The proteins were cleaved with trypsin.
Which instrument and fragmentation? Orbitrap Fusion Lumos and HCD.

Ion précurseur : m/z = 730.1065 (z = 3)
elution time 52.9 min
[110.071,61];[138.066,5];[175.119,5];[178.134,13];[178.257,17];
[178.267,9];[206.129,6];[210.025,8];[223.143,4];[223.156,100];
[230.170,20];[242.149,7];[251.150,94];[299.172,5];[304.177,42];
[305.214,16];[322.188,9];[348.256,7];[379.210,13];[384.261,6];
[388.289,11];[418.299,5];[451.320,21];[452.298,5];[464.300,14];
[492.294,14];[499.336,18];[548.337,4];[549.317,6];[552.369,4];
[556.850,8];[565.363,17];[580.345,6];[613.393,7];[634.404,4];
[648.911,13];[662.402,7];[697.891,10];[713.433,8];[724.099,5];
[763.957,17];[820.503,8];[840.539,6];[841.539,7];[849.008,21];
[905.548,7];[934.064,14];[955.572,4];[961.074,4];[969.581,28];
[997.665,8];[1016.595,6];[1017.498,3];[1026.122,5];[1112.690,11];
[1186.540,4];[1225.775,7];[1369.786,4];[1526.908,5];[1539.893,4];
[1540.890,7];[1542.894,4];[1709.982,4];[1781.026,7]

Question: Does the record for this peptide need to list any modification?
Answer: Yes, as follows: a TMTpro tag on K13 and a TMTpro tag on K15.

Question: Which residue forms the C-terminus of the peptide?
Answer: Lysine (K)

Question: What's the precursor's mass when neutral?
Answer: 2187.298 Da, found by subtracting 1.00728 from the m/z and multiplying the difference by 3.

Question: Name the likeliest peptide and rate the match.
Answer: HLAGLGLTEAIDK(+304.21)NK(+304.21) (0.99)

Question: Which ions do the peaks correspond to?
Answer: 223.16 a2, 251.15 b2, 110.07 immonium H, 304.18 b3-18, 969.58 y13(2+), 451.32 y1, 849.01 y10(2+), 499.34 y3(2+), 763.96 y8(2+), 565.36 y2, 305.21 intact tag, 492.29 b5, 934.06 y12(2+), 464.30 a5, 648.91 y6(2+), 379.21 b4, 1112.69 y4, 322.19 b3, 997.67 y3, 713.43 y7(2+), 820.50 y9(2+), 556.85 y4(2+), 613.39 y5(2+), 242.15 internal-LAG, 1225.78 y5, 662.40 b7, 905.55 y11(2+), 549.32 b6, 1026.12 y14(2+), 724.10 parent-18(3+), 1526.91 y8, 299.17 internal-AGLG, 961.07 y13-17(2+), 634.40 a7, 548.34 y2-17

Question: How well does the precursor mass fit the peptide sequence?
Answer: Calculation gives m/z 730.1030, hence an error of +4.8 ppm.

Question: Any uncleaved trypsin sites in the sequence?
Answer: 1, C-terminal to K13.

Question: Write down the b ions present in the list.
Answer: b2, b3, b4, b5, b6 and b7.